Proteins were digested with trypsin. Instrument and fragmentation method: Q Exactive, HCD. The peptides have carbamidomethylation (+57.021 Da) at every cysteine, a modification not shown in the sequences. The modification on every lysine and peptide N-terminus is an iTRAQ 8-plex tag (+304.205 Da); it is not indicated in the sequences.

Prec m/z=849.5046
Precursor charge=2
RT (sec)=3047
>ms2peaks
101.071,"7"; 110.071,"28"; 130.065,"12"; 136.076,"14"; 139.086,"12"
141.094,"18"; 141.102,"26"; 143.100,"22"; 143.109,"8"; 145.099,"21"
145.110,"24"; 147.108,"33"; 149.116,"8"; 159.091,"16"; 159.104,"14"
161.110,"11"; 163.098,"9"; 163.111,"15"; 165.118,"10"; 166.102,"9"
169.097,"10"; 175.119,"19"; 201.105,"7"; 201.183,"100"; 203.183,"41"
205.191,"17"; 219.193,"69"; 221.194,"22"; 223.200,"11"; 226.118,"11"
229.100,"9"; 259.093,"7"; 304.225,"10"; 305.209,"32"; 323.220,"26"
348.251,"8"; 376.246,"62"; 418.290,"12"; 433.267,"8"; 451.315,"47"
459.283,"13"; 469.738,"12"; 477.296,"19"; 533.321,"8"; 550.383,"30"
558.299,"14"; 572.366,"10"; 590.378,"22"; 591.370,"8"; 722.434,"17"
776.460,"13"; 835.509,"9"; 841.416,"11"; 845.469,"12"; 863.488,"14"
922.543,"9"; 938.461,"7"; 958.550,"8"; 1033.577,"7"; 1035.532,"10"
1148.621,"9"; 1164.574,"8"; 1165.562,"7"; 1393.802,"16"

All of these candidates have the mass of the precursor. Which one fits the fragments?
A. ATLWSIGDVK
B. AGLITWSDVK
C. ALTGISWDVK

The answer is A. b and y ions matched: 11 for A, 5 for B and 5 for C.

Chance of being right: 99%
What each peak is: b1 = 376.25; y1 = 451.32; intact tag = 305.21; y2 = 550.38; b3 = 590.38; b2 = 477.30; y4 = 722.43; imm W = 159.09; b5 = 863.49; b2-H2O = 459.28; b4 = 776.46; b5-H2O = 845.47; b3-H2O = 572.37; y6 = 922.54; b8 = 1148.62; y5 = 835.51; a1 = 348.25; b6-H2O = 958.55; b7 = 1033.58